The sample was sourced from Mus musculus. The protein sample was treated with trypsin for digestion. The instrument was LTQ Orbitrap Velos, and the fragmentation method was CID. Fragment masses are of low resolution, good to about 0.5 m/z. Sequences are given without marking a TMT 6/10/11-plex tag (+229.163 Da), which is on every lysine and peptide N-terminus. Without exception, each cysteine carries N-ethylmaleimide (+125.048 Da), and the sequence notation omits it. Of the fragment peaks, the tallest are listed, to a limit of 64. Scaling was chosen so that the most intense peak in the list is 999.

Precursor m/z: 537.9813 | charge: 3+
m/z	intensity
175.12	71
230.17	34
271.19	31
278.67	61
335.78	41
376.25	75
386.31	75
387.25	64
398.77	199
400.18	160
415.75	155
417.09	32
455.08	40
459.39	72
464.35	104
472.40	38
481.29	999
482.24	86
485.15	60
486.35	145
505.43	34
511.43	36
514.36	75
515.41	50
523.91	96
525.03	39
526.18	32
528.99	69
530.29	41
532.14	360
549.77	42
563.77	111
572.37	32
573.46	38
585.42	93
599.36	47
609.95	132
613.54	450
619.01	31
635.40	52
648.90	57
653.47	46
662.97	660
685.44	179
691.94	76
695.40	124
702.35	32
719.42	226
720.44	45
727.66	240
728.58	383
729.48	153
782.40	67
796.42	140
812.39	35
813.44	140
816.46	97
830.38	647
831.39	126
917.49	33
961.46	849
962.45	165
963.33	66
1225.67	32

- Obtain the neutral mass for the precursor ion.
  1610.922 Da, the result of (m/z minus 1.00728) times 3.

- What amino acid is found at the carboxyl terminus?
  R, arginine.

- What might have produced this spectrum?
  IGRNECVVVIR [99%]

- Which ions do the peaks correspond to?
  y1 = 175.12; y4 = 486.35; y5 = 585.42; y6 = 813.44; y8 2+ = 528.99; y10 2+ = 635.40; b3 2+ = 278.67; b4 2+ = 335.78; b6 2+ = 514.36; b7 2+ = 563.77; b8 = 1225.67; b8 2+ = 613.54; b9 2+ = 662.97; b10 2+ = 719.42; y2-NH3 = 271.19; y6-NH3 = 796.42; b5-NH3 = 782.40; b2 or b5 2+ = 400.18; prec-H2O 3+ = 532.14